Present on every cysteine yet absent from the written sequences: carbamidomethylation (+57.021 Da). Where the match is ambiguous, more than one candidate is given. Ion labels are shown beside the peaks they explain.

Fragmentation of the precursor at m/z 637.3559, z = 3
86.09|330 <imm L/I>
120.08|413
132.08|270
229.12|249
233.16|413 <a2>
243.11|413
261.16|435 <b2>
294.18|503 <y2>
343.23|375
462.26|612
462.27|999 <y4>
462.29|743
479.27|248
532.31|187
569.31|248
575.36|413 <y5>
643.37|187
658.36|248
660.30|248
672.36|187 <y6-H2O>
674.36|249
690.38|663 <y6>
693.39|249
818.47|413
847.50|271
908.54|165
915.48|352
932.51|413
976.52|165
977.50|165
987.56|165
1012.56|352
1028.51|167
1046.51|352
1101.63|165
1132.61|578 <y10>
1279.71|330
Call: LFVTGLFSLNQDIPAFK
Assignment confidence: probable, 90%
Modifications: none | Chemical formula: C92H140N20O24 | Error: +5.7 ppm | Bonds covered: 6 of 16 | Source protein: Exportin-1 (XPO1, O14980) | Order not fixed by the main ion series: L1-F2, V3-F7, S8-Q11, P14-A15, F16-K17

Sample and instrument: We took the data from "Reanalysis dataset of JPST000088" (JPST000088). Organism: Homo sapiens. Raw data were re-searched with three search engines and a combined score under target-decoy FDR control. Runs are repeated analyses of the same fibroblast line, with no experimental groups. Human dermal fibroblast proteome digested, analysed without prefractionation on a two-meter-long monolithic silica C18 capillary column coupled to a TripleTOF 5600; searched with ProteinPilot, X!Tandem and Comet at 1% FDR. Digested with trypsin. Tandem mass spectra were obtained on TripleTOF 5600.